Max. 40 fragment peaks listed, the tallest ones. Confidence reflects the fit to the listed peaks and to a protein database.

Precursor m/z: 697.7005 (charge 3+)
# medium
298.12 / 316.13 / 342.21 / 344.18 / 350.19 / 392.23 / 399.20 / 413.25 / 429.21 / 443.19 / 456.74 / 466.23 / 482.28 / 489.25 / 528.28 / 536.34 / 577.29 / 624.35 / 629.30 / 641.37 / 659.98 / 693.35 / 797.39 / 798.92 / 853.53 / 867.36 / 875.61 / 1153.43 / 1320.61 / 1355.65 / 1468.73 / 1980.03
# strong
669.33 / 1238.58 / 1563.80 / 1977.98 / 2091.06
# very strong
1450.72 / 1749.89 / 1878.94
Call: LVEWIIVQC[+57.0215]GPDVGRPD[-18.0106]R
Conf.: 0.15
Lower-ranked matches: LVEWIIVQC[+57.0215]GPD[-18.0106]VGRPDR, 0.15; another sequence or form, 0.70
These differ only in where the modification sits.
Measured neutral mass: 2090.080 Da
Explained peaks, assuming the first:
- b3, 342.21
- b4, 528.28
- b5, 641.37
- y12(2+), 669.33
- b7, 853.53
- y11, 1238.58
- y12-NH3, 1320.61
- y13, 1450.72
- y14, 1563.80
- y15, 1749.89
- y16, 1878.94
- y17, 1977.98

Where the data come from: The biological source of the sample is Homo sapiens. Proteins were cut into peptides with trypsin. Run on timsTOF Pro. Fragment m/z values are singly charged equivalents where a charge could be assigned, and as recorded otherwise.